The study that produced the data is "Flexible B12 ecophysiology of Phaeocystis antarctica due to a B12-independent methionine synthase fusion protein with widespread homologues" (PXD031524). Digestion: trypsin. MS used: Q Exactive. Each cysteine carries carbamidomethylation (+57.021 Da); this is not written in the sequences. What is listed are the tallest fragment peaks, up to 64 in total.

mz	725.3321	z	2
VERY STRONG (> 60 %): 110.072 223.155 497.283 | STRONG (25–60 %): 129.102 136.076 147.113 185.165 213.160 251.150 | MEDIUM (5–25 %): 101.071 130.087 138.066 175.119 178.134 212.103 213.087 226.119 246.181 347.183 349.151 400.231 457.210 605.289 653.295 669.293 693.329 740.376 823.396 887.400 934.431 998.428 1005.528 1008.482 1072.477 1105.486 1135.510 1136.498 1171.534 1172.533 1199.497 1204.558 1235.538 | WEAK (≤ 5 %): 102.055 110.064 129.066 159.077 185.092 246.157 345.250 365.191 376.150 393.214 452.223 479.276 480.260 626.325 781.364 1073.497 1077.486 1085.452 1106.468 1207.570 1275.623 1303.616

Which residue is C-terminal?
Lysine, symbol K.

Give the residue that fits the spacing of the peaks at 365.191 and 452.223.
Peak-to-peak difference 87.032; matches serine (S), residue mass 87.032.

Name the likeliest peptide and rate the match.
HINSPMTPDYM[Oxidation]K (confidence 0.98)

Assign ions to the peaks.
m/z 147.113: y(1)+
m/z 457.210: y(3)+
m/z 669.293: y(5)+
m/z 998.428: y(8)+
m/z 1085.452: y(9)+
m/z 1199.497: y(10)+
m/z 251.150: b(2)+
m/z 365.191: b(3)+
m/z 452.223: b(4)+
m/z 781.364: b(7)+
m/z 129.102: y(1)-H2O+
m/z 130.087: y(1)-NH3+
m/z 393.214: y(3)-CH4SO+
m/z 605.289: y(5)-CH4SO+
m/z 934.431: y(8)-CH4SO+
m/z 1135.510: y(10)-CH4SO+
m/z 347.183: b(3)-H2O+
m/z 223.155: a(2)+
m/z 693.329: parent-CH4SO++
m/z 185.092: int(SP)
m/z 213.087: int(PD)
m/z 376.150: int(PDY)
m/z 110.072: Imm-H
m/z 136.076: Imm-Y